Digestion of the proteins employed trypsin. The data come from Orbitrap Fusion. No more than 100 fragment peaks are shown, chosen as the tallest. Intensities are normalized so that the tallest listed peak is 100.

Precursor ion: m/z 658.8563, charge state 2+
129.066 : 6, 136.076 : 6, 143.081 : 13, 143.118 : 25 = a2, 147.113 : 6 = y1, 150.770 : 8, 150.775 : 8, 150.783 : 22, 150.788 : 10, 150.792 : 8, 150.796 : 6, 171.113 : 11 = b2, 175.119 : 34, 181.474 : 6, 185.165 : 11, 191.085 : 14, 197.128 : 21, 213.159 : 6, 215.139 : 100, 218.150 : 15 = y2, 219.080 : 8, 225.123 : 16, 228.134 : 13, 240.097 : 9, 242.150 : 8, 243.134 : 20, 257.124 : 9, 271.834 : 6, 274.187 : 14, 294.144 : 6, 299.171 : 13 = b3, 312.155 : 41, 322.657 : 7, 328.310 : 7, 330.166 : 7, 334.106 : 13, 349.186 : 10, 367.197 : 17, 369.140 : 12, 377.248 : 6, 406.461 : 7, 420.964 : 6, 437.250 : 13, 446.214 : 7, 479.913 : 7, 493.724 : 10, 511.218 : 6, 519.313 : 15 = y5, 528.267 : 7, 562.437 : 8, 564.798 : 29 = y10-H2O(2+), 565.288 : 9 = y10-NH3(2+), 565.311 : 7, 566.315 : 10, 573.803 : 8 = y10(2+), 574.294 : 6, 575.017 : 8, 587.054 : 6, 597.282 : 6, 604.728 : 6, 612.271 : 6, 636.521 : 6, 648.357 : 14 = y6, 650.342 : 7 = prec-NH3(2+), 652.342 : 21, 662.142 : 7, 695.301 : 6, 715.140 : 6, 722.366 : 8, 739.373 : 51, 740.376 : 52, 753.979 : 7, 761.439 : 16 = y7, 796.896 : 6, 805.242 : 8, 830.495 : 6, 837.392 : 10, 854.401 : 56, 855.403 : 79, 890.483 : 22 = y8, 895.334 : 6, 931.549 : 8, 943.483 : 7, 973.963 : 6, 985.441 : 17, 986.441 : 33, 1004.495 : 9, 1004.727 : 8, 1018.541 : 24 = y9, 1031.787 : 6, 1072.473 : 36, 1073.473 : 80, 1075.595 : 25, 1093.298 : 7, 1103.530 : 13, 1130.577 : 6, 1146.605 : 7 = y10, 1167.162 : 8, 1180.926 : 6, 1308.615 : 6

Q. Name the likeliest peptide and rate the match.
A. AVQQELETSIAK (confident, 99%)
Likely co-fragmented peptide: ELSMDSSQYVR, charge 2, m/z 657.80; its peaks: y1 175.119, b2 243.134, y2 274.187, b3 330.166, y3 437.250, y4 565.311, y5 652.342, y6 739.373, y7 854.401, y8 985.441, y9 1072.473